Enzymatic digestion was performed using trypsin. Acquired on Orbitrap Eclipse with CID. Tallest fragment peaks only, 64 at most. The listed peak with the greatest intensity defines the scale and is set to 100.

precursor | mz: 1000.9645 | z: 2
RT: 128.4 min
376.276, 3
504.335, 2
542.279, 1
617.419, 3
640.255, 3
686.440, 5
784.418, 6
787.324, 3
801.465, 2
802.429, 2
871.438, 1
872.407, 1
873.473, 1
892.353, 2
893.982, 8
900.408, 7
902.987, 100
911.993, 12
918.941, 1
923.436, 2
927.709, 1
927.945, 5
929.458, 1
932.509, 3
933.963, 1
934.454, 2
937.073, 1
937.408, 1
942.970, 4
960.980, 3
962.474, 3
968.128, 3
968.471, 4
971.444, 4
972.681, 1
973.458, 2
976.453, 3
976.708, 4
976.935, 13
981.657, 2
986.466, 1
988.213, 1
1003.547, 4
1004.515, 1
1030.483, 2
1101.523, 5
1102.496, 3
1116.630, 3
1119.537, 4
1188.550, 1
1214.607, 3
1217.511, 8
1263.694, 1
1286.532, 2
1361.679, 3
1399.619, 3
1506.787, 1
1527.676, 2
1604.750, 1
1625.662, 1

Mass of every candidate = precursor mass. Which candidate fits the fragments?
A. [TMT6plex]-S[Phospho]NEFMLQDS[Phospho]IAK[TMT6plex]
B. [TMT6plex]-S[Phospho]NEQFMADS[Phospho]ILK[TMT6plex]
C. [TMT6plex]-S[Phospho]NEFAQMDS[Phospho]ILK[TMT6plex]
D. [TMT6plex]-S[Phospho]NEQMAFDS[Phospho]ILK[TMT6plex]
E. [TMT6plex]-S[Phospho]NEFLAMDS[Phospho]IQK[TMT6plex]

E, [TMT6plex]-S[Phospho]NEFLAMDS[Phospho]IQK[TMT6plex].

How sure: 0.99
Fragment annotation: y1 376.276, y2 504.335, b3-H3PO4 542.279, y3 617.419, b3 640.255, y4-H3PO4 686.440, y4 784.418, b4 787.324, y5-H3PO4 801.465, b5-H3PO4 802.429, a5 872.407, b6-H3PO4 873.473, b5 900.408, y6-H3PO4 932.509, b6 971.444, y7-H3PO4 1003.547, b7-H3PO4 1004.515, y6 1030.483, y7 1101.523, b7 1102.496, y8-H3PO4 1116.630, b8-H3PO4 1119.537, y8 1214.607, b8 1217.511, y9-H3PO4 1263.694, b9-H3PO4 1286.532, y9 1361.679, b10-H3PO4 1399.619, y11-H3PO4 1506.787, b11-H3PO4 1527.676, y11 1604.750, b11 1625.662